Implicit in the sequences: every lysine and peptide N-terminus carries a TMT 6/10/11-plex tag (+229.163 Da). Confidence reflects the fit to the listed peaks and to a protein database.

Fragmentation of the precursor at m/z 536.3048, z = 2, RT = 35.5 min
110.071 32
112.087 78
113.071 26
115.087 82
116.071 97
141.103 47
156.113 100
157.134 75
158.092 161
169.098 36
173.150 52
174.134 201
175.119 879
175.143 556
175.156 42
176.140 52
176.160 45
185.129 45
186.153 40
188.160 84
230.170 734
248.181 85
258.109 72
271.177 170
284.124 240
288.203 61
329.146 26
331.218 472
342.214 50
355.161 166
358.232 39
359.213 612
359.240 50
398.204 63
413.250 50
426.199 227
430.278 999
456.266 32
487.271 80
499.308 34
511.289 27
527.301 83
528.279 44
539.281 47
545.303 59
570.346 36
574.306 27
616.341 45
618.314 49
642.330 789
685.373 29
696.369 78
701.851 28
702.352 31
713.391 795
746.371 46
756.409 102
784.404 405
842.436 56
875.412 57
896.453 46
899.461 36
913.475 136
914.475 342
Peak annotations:
175.12  y1 +R
288.20  y2 +I
359.24  y3 +A
430.28  y4 +A
545.30  y5 +D
616.34  y6 +A
713.39  y7 +P
359.21  b1 +E
456.27  b2 +P
527.30  b3 +A
642.33  b4 +D
784.40  b6 +AA
158.09  y1-NH3
271.18  y2-NH3
342.21  y3-NH3
413.25  y4-NH3
528.28  y5-NH3
696.37  y7-NH3
331.22  a1
499.31  a3
756.41  a6
141.10  internal PA-CO
157.13  internal AI-CO
169.10  internal PA
185.13  internal AI
258.11  internal ADA
284.12  internal PAD
329.15  internal ADAA
355.16  internal PADA
426.20  internal PADAA
539.28  internal PADAAI
112.09  imm R-NH3
230.17  intact tag
Proposed peptide: EPADAAIR
Conf.: 99%
Molecular formula: C43[13C]4H79N12[15N]O15 | Calculated monoisotopic mass: 1070.5923 Da | Precursor mass error: +2.5 ppm | Explained intensity: 75% | Bonds covered: 7 of 7 | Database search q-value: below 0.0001 | From protein: Mannosyl-oligosaccharide 1,2-alpha-mannosidase IA (MAN1A1, P33908) | Species: Homo sapiens | Order not shown by the fragments: none

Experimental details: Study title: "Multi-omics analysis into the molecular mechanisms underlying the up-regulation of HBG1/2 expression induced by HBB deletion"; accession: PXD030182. The material is from Homo sapiens. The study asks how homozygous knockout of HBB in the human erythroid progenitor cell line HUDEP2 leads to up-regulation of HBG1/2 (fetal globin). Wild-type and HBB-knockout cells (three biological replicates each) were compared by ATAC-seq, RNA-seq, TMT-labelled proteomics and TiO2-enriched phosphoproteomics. The sample: strain: HUDEP2; material: cells; mixed conditions: wild type and HBB knockout. For digestion, trypsin was used. These are HCD spectra acquired on LTQ Orbitrap.